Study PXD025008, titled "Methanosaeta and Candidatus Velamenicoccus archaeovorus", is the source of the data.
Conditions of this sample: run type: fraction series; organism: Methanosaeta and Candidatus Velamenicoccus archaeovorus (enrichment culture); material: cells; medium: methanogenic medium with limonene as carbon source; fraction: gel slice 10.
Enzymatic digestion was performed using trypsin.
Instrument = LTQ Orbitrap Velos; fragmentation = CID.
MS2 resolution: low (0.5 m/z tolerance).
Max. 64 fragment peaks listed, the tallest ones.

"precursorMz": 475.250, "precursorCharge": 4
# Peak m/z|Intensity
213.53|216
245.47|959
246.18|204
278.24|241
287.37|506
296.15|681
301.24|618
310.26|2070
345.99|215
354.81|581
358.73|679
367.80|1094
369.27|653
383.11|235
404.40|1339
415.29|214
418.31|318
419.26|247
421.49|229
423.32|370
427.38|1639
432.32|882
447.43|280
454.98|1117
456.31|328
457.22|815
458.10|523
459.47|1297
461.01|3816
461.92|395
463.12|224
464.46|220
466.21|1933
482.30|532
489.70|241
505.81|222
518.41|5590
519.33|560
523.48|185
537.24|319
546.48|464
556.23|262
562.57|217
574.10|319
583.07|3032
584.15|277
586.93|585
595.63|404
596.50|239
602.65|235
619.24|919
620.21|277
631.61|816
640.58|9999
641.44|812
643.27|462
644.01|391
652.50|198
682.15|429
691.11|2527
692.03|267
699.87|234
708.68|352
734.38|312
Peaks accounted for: 640.58 is y11^2 | 518.41 is y9^2 or b4 | 461.01 is y8^2 | 583.07 is y10^2 | 691.11 is y12^2 | 310.26 is b5^2 | 427.38 is y11^3 | 404.40 is y7^2 | 367.80 is b6^2 | 619.24 is b5 | 432.32 is b7^2 | 631.61 is y11-18^2 | 369.27 is y3 | 482.30 is y4 | 734.38 is b6 | 620.21 is b5+i
Assignment: M[Oxidation]RDVTDEDIVLILGHR
Confidence: 99%
PTMs: oxidation on M1
Cleavages seen: 8 of 15
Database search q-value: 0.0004
Stretches of unproven order: M1-V4, V10-I12, G14-R16